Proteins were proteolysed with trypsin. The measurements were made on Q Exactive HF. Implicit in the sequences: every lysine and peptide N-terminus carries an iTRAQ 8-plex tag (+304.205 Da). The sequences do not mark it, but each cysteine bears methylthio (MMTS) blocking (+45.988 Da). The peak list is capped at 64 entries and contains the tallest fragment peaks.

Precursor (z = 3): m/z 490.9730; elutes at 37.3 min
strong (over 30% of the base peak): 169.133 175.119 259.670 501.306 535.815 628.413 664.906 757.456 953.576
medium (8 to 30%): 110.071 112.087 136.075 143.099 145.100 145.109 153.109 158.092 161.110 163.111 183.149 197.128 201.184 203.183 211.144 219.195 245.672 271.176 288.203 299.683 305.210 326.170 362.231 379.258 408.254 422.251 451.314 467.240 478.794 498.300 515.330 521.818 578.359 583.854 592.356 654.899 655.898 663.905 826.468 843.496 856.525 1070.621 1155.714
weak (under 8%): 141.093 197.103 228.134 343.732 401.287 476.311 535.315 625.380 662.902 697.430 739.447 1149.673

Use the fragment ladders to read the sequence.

Since the precursor at m/z 490.9730 has charge 3+, its neutral mass is 1469.897 Da.

y ions in order from the C-terminus, measured from water plus a proton (19.018):
y1 175.119: +156.101 = R
y2 288.203: +113.084 = L/I
y3 401.287: +113.084 = L/I
y4 515.330: +114.043 = N
y5 628.413: +113.083 = L/I
y6 757.456: +129.043 = E
y7 856.525: +99.069 = V
y8 953.576: +97.051 = P
MH+ minus the last y ion: 517.33 = a gap that fits G + R, or N + V, after taking off the terminal +304.21 (order open)

From the N-terminus, the b series, with one proton (1.007) as its origin:
b1 362.231: +361.224 = G with the terminal +304.21
b ion 843.496: +481.265 = a gap (residues unknown)
b ion 1070.621: +227.125 = a gap that fits A + R, or L/I + N, or Q + V (order open)
From the last b ion to the whole peptide (MH+, less water): 382.27 = a gap (residues unknown)

b 362.231 plus y 953.576 differs from the neutral mass plus two protons by 156.10 = R

The matched peptide reads GRPVELNLIR and has a calculated mass of 1469.899 Da. The steps do not tell L from I, so the letters chosen there are not shown by the ladders.

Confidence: confident
Fragment ions: {"112.09": "imm. R-17", "158.09": "y1-17", "169.13": "internal PV-28", "175.12": "y1", "197.13": "internal PV", "228.13": "internal LN", "259.67": "b2^2+", "271.18": "y2-17", "288.20": "y2", "299.68": "b3-17^2+", "305.21": "tag ion", "326.17": "internal PVE", "362.23": "b1", "401.29": "y3", "422.25": "b5^2+", "478.79": "b6^2+", "498.30": "y4-17", "501.31": "b2-17", "515.33": "y4", "535.82": "b7^2+", "592.36": "b8^2+", "628.41": "y5", "697.43": "b4-17", "739.45": "y6-18", "757.46": "y6", "826.47": "b5-17", "843.50": "b5", "856.53": "y7", "953.58": "y8", "1070.62": "b7"}